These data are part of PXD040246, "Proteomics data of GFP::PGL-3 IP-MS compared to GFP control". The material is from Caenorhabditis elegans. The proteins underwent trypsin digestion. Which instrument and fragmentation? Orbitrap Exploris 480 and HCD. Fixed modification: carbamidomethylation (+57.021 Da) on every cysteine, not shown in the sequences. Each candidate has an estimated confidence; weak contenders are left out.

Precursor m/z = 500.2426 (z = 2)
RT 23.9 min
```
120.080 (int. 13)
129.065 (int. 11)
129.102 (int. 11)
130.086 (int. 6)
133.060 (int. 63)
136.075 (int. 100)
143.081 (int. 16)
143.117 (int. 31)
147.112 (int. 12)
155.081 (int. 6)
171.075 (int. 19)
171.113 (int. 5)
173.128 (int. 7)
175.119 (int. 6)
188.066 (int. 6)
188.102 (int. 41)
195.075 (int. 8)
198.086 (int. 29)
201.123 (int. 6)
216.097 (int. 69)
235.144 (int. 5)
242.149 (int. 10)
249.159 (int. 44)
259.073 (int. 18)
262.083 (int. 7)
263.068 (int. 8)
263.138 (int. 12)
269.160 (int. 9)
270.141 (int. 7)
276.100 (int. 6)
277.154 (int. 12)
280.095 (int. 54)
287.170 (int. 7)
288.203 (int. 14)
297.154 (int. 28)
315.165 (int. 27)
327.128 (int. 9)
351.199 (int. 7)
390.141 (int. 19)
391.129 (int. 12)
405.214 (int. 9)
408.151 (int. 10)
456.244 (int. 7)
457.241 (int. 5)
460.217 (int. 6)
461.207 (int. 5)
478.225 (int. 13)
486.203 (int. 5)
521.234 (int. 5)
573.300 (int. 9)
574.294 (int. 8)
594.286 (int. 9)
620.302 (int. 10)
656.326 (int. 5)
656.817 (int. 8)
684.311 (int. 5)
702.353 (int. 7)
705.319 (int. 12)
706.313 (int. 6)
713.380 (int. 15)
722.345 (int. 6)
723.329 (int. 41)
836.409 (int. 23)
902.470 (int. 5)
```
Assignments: {"y1 +K": 147.11, "y3 +GF": 351.20, "y5 +NE": 594.29, "y6 +E": 723.33, "y7 +L": 836.41, "b2 +YL": 277.15, "y1-H2O": 129.10, "y1-NH3": 130.09, "y6-H2O": 705.32, "a2": 249.16, "immonium F": 120.08, "immonium Y": 136.08}
Likeliest peptide: YLENEGFK (secure)
PTMs: none | Chemical formula: C46H66N10O15 | Error: -0.3 ppm | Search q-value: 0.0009 | From protein: cysteine desulfurase (nfs-1, O61741) | Protein's organism: Caenorhabditis elegans